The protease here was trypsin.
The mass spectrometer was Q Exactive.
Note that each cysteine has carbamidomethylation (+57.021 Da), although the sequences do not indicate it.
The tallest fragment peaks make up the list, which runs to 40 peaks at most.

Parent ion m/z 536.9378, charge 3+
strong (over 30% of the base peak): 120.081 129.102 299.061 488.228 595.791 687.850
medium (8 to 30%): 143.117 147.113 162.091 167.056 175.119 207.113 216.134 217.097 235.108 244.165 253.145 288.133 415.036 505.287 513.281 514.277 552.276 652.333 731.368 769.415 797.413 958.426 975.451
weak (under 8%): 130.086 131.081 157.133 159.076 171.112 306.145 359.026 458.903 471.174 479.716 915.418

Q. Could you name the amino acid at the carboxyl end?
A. That is arginine (R).

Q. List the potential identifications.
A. FSALSKPEEDSSRR
Conf.: 0.99

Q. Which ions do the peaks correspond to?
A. 175.119 = y1; 505.287 = y4; 253.145 = y4 2+; 975.451 = y8; 488.228 = y8 2+; 552.276 = y9 2+; 595.791 = y10 2+; 652.333 = y11 2+; 687.850 = y12 2+; 458.903 = y12 3+; 731.368 = y13 2+; 235.108 = b2; 306.145 = b3; 958.426 = y8-NH3; 479.716 = y8-NH3 2+; 217.097 = b2-H2O; 288.133 = b3-H2O; 207.113 = a2; 131.081 = SA-CO internal; 159.076 = SA internal; 216.134 = SK internal; 471.174 = PEED internal; 120.081 = imm F